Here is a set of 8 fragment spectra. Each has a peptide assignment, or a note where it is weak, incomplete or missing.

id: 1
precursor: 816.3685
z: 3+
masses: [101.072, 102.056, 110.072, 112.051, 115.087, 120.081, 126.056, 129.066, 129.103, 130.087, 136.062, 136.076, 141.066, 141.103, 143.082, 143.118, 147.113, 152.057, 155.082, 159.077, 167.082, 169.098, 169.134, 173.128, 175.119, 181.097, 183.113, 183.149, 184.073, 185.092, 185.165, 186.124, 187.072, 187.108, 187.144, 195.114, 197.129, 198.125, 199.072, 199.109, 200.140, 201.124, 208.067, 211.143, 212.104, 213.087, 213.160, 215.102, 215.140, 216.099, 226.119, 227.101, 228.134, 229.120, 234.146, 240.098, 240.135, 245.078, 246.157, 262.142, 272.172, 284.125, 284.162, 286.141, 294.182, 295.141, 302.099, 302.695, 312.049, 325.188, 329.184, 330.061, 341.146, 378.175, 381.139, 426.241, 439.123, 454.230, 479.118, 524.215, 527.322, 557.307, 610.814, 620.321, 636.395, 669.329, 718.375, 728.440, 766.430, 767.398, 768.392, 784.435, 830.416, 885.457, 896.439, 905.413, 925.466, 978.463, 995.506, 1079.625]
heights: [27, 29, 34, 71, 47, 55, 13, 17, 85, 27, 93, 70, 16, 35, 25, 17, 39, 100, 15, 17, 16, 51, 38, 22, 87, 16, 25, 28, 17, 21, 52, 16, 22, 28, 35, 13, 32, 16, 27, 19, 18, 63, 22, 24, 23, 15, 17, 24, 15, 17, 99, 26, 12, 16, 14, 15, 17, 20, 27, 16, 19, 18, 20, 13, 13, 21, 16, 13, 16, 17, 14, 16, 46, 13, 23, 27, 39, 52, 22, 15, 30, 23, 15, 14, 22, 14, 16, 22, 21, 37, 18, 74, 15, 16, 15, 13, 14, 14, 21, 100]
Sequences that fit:
- TIT(+79.97)PNT(+79.97)PVN(+0.98)GAPQVEFSTAVDK: 0.50
- TIT(+79.97)PNT(+79.97)PVNGAPQVEFSTAVDK via the M+1 peak: 0.35
Protein's organism: Neurospora crassa
Neutral mass: 2446.084 Da
What each peak is (first sequence): 129.10 = y1-H2O | 120.08 = Imm-F | 147.11 = y1 | 767.40 = y7 | 187.14 = a2 | 197.13 = b2-H2O | 102.06 = Imm-E | 101.07 = Imm-Q | 130.09 = y1-NH3 | 995.51 = y9 | 262.14 = y2 | 830.42 = y16^2+ | 610.81 = y11^2+ | 215.14 = b2 | 896.44 = y8 | 620.32 = y6

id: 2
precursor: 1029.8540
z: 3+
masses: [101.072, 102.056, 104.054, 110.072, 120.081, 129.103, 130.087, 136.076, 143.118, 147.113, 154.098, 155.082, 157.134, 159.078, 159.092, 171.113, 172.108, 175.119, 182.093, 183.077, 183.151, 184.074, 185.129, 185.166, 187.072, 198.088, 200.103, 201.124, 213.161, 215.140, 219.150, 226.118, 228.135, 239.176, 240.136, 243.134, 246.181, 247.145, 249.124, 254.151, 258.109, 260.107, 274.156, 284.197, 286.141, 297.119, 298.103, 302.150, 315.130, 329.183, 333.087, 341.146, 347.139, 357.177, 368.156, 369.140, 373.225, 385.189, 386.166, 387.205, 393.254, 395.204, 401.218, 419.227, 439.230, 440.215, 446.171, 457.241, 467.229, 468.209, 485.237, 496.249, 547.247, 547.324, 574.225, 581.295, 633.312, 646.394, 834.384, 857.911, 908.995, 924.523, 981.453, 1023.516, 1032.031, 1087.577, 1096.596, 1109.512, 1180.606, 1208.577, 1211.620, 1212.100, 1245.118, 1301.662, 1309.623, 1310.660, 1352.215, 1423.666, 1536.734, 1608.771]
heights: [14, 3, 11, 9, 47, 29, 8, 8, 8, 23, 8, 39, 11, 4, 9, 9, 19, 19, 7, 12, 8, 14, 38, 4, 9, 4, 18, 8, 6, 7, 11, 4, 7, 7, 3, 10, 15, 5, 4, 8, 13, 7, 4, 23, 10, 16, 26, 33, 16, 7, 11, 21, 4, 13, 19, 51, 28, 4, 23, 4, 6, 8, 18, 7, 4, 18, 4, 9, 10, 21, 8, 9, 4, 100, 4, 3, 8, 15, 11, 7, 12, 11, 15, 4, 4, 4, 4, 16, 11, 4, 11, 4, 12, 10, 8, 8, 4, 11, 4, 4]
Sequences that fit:
- QADAVLEGELEDKLDRIDVMAEVPGFVK via the M+1 peak: 0.90
Share of listed intensity explained: 66%
Protein's organism: Neurospora crassa
Neutral mass: 3086.540 Da (M+1 peak)
Stretches of unproven order: Q1-A2, G8-E9, L10-D12, K13-E22, P24-G25
What each peak is: 547.32 = y5 | 369.14 = b4-NH3 | 120.08 = Imm-F | 155.08 = internal-PG | 302.15 = internal-PGF | 129.10 = y1-H2O | 298.10 = b3-NH3 | 147.11 = y1 | 386.17 = b4 | 284.20 = internal-AVL | 468.21 = b5-NH3 | 368.16 = b4-H2O | 172.11 = a2 | 401.22 = internal-VPGF | 200.10 = b2 | 297.12 = b3-H2O | 315.13 = b3 | 246.18 = y2 | 646.39 = y6 | 101.07 = a1 | 258.11 = internal-ADA | 357.18 = internal-ADAV | 909.00 = y16^2+ | 183.08 = b2-NH3 | 1245.12 = y22^2+ | 104.05 = Imm-M | 1180.61 = y21^2+ | 219.15 = internal-FV-CO | 243.13 = internal-LE | 467.23 = b5-H2O | 286.14 = internal-DAV | 1301.66 = y23^2+ | 457.24 = a5 | 187.07 = internal-AD | 171.11 = internal-AV | 485.24 = b5 | 1310.66 = b24-NH3^2+ | 254.15 = internal-VPG | 130.09 = y1-NH3 | 143.12 = internal-AV-CO | 182.09 = b2-H2O | 215.14 = internal-LE-CO | 213.16 = internal-VL | 393.25 = y3 | 247.15 = internal-FV | 1212.10 = b22-H2O^2+ | 1087.58 = y19^2+ | 1023.52 = precursor-H2O^3+ | 159.08 = internal-AD-CO | 1608.77 = b15-H2O | 185.17 = internal-VL-CO | 102.06 = Imm-E | 581.30 = b6-NH3

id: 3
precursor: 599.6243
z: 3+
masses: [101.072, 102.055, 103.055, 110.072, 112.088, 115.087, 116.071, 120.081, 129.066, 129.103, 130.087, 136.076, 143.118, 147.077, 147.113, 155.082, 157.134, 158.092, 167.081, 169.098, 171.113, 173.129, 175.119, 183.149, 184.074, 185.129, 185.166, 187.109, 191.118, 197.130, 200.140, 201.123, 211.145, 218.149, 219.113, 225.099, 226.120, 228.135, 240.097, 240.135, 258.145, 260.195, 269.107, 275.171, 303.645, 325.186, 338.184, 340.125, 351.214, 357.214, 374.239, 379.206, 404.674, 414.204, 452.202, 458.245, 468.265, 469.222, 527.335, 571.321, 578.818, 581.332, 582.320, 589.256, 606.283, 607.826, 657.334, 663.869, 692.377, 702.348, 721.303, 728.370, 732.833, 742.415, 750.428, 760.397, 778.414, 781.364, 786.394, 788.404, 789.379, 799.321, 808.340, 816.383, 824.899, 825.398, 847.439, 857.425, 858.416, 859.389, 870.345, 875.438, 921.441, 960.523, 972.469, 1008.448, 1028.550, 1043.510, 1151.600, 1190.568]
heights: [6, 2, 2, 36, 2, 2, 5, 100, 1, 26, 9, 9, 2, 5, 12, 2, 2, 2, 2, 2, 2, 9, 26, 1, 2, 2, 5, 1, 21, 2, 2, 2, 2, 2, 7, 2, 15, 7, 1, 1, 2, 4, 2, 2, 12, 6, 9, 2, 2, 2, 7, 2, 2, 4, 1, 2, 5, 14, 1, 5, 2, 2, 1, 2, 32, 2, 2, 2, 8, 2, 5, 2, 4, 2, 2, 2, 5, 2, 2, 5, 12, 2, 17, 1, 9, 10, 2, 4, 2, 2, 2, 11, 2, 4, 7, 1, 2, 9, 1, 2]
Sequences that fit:
- FAINRGESISDHMYR via the M+1 peak: 0.99
Share of listed intensity explained: 63%
Protein's organism: Neurospora crassa
Neutral mass: 1795.851 Da (M+1 peak)
Stretches of unproven order: N4-E7
What each peak is: 120.08 = Imm-F | 110.07 = Imm-H | 606.28 = y4 | 175.12 = y1 | 191.12 = a2 | 808.34 = y6 | 469.22 = y3 | 789.38 = y13^2+ | 303.65 = y4^2+ | 875.44 = b8 | 825.40 = y14^2+ M+1 | 338.18 = y2 | 824.90 = y14^2+ | 173.13 = internal-SI-CO | 136.08 = Imm-Y | 228.14 = internal-IN | 219.11 = b2 | 721.30 = y5 | 788.40 = b7 | 732.83 = y12^2+ | 857.43 = b8-H2O | 158.09 = y1-NH3 | 157.13 = internal-AI-CO | 269.11 = internal-HM | 102.06 = Imm-E | 201.12 = internal-SI | 847.44 = a8 | 404.67 = y6^2+ | 200.14 = internal-IN-CO | 1190.57 = b11 | 185.13 = internal-AI | 340.13 = internal-SDH | 112.09 = Imm-R-NH3 | 858.42 = b8-NH3 | 589.26 = y4-NH3 | 1008.45 = y8 | 452.20 = y3-NH3 | 816.38 = y14-NH3^2+

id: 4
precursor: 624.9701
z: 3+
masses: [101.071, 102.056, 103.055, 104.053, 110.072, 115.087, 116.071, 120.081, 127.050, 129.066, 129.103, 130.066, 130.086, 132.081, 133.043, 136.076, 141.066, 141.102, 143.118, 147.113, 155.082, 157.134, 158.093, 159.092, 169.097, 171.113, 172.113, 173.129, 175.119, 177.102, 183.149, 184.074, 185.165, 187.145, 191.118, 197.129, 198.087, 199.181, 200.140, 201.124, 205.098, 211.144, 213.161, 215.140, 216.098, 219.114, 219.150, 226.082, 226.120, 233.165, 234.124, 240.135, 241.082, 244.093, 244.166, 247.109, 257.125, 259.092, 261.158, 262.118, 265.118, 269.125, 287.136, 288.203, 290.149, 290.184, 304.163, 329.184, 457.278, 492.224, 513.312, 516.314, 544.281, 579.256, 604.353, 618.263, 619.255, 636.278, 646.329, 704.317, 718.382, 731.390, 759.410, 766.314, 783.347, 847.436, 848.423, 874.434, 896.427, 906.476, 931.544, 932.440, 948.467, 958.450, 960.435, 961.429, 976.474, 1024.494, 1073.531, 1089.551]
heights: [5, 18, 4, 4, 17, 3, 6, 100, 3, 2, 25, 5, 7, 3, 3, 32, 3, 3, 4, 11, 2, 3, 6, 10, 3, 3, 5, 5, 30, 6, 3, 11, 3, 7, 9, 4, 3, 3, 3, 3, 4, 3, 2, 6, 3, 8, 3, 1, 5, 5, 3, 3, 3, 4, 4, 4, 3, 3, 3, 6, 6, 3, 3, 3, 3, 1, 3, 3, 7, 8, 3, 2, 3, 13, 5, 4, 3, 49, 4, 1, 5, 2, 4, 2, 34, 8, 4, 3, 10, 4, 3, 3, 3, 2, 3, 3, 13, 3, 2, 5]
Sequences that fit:
- KGTGLFNEELFGSGMER via the M+1 peak: 0.99
Share of listed intensity explained: 55%
Protein's organism: Neurospora crassa
Neutral mass: 1871.888 Da (M+1 peak)
Stretches of unproven order: K1-L5, F6-N7, G14-M15
What each peak is: 120.08 = Imm-F | 636.28 = y6 | 783.35 = y7 | 175.12 = y1 | 102.06 = Imm-E | 579.26 = y5 | 976.47 = b9 | 896.43 = y8 | 847.44 = b8 | 492.22 = y4 | 457.28 = b5 | 262.12 = internal-FN | 158.09 = y1-NH3 | 177.10 = internal-FG-CO | 1089.55 = b10 | 718.38 = b7 | 233.17 = internal-LF-CO | 104.05 = Imm-M | 244.09 = internal-NE | 205.10 = internal-FG | 143.12 = internal-GL-CO | 618.26 = y6-H2O | 287.14 = y2-NH3 | 216.10 = internal-GTG | 169.10 = b2-NH3 | 259.09 = internal-EE | 619.26 = y6-NH3 | 304.16 = y2 | 241.08 = internal-EE-H2O | 329.18 = internal-GTGL | 198.09 = internal-GTG-H2O | 261.16 = internal-LF | 234.12 = internal-FN-CO | 171.11 = internal-GL | 766.31 = y7-NH3 | 226.08 = internal-NE-H2O

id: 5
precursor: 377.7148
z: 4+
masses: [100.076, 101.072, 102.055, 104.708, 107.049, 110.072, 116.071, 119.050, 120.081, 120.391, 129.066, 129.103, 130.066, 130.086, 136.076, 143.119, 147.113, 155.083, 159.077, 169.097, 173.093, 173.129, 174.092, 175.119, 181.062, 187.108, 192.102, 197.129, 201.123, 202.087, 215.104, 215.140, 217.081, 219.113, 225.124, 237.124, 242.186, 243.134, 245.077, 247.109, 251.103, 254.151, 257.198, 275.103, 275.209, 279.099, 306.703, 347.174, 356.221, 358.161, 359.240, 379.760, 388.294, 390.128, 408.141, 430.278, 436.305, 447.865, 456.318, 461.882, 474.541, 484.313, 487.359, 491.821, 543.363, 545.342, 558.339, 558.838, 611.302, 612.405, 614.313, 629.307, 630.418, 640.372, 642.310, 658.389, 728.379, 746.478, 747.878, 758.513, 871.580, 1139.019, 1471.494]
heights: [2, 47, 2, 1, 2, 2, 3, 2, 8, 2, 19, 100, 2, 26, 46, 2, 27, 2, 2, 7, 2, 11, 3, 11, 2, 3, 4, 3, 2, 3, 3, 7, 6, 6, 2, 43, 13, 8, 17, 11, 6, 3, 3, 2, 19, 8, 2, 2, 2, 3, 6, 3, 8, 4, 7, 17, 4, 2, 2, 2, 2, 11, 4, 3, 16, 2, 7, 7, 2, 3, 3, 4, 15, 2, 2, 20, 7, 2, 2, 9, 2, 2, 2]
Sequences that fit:
- GATYDEIKE(+14.02)VIKK: 0.90
Share of listed intensity explained: 55%
Protein's organism: Neurospora crassa
Neutral mass: 1506.830 Da
Stretches of unproven order: G1-A2, T3-Y4, D5-E6
What each peak is: 129.10 = y1-H2O | 101.07 = a2 | 136.08 = Imm-Y | 147.11 = y1 | 130.09 = y1-NH3 | 275.21 = y2 | 129.07 = b2 | 630.42 = y5 | 484.31 = internal-IKE(+14.02)V | 758.51 = y6 | 388.29 = y3 | 408.14 = internal-YDE | 558.84 = y9^2+ M+1 | 558.34 = y9^2+ | 487.36 = y4 | 390.13 = internal-YDE-H2O | 436.31 = y7^2+ | 612.41 = y5-H2O | 257.20 = y2-H2O | 491.82 = y8-H2O^2+ | 358.16 = internal-DEI | 379.76 = y6^2+ | 102.06 = Imm-E | 356.22 = internal-E(+14.02)VI | 306.70 = y5-H2O^2+

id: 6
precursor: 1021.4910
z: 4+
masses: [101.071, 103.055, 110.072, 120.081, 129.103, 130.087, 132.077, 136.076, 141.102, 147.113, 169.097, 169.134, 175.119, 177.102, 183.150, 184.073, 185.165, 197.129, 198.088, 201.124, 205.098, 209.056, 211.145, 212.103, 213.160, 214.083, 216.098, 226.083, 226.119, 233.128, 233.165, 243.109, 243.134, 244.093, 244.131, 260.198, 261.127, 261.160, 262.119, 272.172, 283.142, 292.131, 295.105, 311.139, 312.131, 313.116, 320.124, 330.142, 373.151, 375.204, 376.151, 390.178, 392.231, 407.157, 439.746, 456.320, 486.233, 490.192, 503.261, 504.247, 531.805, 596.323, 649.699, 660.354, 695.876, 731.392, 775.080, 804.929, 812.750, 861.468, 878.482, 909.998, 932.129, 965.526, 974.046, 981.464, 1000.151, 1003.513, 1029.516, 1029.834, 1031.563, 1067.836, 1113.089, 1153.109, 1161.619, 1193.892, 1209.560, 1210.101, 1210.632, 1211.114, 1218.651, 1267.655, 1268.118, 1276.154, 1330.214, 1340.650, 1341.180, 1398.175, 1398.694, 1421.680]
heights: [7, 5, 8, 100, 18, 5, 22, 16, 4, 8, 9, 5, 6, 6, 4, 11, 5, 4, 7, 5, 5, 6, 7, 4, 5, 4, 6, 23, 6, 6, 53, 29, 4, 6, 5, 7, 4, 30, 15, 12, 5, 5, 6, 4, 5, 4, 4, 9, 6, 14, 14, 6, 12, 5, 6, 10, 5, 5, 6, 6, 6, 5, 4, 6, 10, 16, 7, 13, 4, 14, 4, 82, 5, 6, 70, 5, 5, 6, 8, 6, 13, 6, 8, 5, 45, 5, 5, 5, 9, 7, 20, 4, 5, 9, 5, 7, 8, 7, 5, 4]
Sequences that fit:
- LFNQSSGFDSGFNEDNPYDKPLFAAQEAISSIYRPR via the M+2 peak: 0.75
- LFNQSSGFDSGFN(+0.98)EDNPYDKPLFAAQEAISSIYRPR via the M+1 peak: 0.20
Protein's organism: Neurospora crassa
Neutral mass: 4081.935 Da (M+2 peak)
What each peak is (first sequence): 120.08 = Imm-F | 910.00 = y16^2+ | 974.05 = y17^2+ | 233.17 = a2 | 1161.62 = y20^2+ | 261.16 = b2 | 243.11 = internal-NQ | 226.08 = internal-NE-H2O | 1218.65 = y21^2+ | 136.08 = Imm-Y | 731.39 = y13^2+ | 262.12 = internal-FN | 861.47 = y15^2+ | 375.20 = b3 | 376.15 = internal-PYD | 804.93 = y14^2+ | 1031.56 = y18^2+ | 272.17 = y2 | 695.88 = y12^2+ | 1276.15 = y22^2+ | 330.14 = internal-NQS | 1113.09 = y19^2+ | 1340.65 = y23^2+ | 101.07 = Imm-Q | 211.15 = internal-PL | 198.09 = internal-QS-H2O | 216.10 = internal-QS | 531.81 = y9^2+ | 175.12 = y1 | 244.09 = internal-NE | 660.35 = y11^2+ | 177.10 = internal-GF-CO | 439.75 = y7^2+ | 390.18 = internal-FNQ | 965.53 = y17-NH3^2+ | 504.25 = internal-PYDK | 503.26 = b4 | 201.12 = internal-IS | 205.10 = internal-GF | 292.13 = internal-SGF | 1153.11 = y20-NH3^2+ | 596.32 = y10^2+ | 1000.15 = y26^3+ | 932.13 = y24^3+ | 244.13 = internal-DK | 407.16 = internal-SGFD | 486.23 = b4-NH3 | 490.19 = internal-DNPY | 312.13 = internal-NQS-H2O | 183.15 = internal-PL-CO | 649.70 = y17^3+ | 878.48 = y7 | 320.12 = internal-GFD | 212.10 = internal-NP | 1267.66 = y22-NH3^2+ | 812.75 = y21^3+

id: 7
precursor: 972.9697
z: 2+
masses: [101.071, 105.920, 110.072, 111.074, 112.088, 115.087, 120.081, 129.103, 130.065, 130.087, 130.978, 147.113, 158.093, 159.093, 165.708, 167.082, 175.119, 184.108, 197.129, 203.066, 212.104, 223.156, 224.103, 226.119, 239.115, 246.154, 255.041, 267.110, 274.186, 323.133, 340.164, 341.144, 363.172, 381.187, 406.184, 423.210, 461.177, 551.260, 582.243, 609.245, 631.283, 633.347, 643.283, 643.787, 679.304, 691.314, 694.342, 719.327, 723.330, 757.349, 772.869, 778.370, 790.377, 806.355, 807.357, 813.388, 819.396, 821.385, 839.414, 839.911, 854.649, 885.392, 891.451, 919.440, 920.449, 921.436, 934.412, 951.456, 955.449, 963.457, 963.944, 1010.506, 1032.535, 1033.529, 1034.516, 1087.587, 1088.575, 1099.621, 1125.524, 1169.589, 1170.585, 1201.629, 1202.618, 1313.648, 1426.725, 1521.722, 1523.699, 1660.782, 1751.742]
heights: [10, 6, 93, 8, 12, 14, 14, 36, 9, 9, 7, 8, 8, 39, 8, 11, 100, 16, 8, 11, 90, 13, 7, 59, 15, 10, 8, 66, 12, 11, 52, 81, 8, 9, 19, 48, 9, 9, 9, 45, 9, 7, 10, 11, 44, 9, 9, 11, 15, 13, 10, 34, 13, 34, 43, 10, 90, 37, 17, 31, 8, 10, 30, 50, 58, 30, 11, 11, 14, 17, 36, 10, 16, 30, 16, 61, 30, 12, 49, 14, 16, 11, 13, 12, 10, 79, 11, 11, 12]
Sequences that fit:
- HERPLTFEDC(+57.02)VQWAR via the M+1 peak: 0.99
Share of listed intensity explained: 39%
Protein's organism: Neurospora crassa
Neutral mass: 1943.925 Da (M+1 peak)
Stretches of unproven order: H1-E2, P4-L5, T6-E8, V11-W13
What each peak is: 175.12 = y1 | 110.07 = Imm-H | 819.40 = y6 | 1521.72 = y12 | 267.11 = b2 | 1125.52 = b9 | 423.21 = b3 | 159.09 = Imm-W | 963.94 = precursor-NH3^2+ | 839.91 = y13^2+ M+1 | 406.18 = b3-NH3 | 963.46 = precursor-H2O^2+ | 839.41 = y13^2+ | 239.12 = a2 | 120.08 = Imm-F | 112.09 = Imm-R-NH3 | 934.41 = y7 | 1660.78 = y13-NH3 | 643.79 = b10^2+ M+1 | 1010.51 = b8 | 643.28 = b10^2+ | 101.07 = Imm-Q | 246.15 = y2 | 885.39 = b14^2+ | 111.07 = Imm-H M+1 | 158.09 = y1-NH3 | 633.35 = b5

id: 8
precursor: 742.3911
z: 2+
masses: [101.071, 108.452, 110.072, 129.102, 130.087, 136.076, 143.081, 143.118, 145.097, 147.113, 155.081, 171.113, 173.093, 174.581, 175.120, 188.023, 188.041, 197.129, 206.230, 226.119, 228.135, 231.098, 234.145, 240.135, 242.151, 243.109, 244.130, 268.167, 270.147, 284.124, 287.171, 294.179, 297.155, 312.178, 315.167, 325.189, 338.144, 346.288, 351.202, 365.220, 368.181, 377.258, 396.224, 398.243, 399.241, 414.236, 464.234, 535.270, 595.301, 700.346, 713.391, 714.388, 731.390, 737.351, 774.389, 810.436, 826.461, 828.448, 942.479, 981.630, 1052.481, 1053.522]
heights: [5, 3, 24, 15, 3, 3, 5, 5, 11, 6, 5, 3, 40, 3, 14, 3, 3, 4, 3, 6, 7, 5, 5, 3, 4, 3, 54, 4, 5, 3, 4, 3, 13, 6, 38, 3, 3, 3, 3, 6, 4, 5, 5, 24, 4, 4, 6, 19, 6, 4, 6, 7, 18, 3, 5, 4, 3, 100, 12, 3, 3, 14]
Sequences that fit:
- TAAAVQNPPVATESK: 0.99
Share of listed intensity explained: 74%
Protein's organism: Neurospora crassa
Neutral mass: 1482.768 Da
Stretches of unproven order: T1-A2, P9-V10, T12-E13
What each peak is: 828.45 = y8 | 244.13 = b3 | 173.09 = b2 | 315.17 = b4 | 535.27 = y5 | 731.39 = y7 | 129.10 = y1-H2O | 1053.52 = y10-NH3 | 297.16 = b4-H2O | 942.48 = y9 | 145.10 = a2 | 228.14 = internal-VQ | 713.39 = y7-H2O | 464.23 = y4 | 365.22 = internal-PPVA | 147.11 = y1 | 226.12 = b3-H2O | 234.15 = y2 | 155.08 = b2-H2O | 396.22 = b5-H2O | 143.12 = internal-AV-CO | 143.08 = internal-AA | 101.07 = Imm-Q | 231.10 = internal-TE | 414.24 = b5 | 287.17 = a4 | 197.13 = internal-PV | 242.15 = internal-AAV | 810.44 = y8-H2O | 268.17 = internal-PVA | 243.11 = internal-QN | 130.09 = y1-NH3 | 294.18 = internal-PPV | 171.11 = internal-AV

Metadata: Derived from Neurospora crassa. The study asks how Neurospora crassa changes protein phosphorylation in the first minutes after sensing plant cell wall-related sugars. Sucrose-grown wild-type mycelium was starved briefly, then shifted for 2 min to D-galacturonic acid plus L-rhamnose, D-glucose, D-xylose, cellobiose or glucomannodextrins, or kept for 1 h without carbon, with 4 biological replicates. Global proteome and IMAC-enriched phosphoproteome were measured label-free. Proteolytic enzyme: trypsin. Instrument = Q Exactive.